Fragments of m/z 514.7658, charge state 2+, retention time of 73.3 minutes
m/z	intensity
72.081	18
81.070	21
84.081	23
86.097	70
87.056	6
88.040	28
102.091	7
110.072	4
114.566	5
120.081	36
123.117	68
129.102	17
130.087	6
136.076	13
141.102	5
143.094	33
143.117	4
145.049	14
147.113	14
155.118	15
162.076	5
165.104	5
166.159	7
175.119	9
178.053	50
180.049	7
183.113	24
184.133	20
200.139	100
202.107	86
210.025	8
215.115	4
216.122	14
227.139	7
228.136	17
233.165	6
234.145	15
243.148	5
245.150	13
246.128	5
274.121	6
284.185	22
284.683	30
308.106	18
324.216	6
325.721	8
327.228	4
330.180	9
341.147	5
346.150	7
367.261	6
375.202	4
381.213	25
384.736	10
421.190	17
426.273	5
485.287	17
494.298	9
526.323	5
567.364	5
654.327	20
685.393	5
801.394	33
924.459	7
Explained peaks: {"y1": 147.113, "y2": 234.145, "y3": 381.213, "y4": 494.298, "y5": 654.327, "y6": 801.394, "b2": 228.136, "b3": 375.202, "y1-H2O": 129.102, "y1-NH3": 130.087, "a1": 87.056, "a2": 200.139, "int(LFC(cam))": 421.190, "imm K-NH3": 84.081, "imm L/I": 86.097, "imm F": 120.081}
Assignment: NLFC(cam)IFSK (99%)
Modifications: carbamidomethylation on C4
Theoretical neutral mass: 1027.5161 Da
Matched intensity: 38%
From protein: Glycerol-3-phosphate O-acyltransferase (GPAT, D7FWA5)
Observed mass: 1027.517 Da
Order taken from the database: N1-L2

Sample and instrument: Material from Ectocarpus siliculosus was analysed. Conditions of this sample: strain: Ec32; material: histones from isolated nuclei; extract: acid-extracted histones, SDS-PAGE gel band, protease digest. Digestion was done with trypsin. Fragment spectra were generated by HCD and measured on Q Exactive HF-X.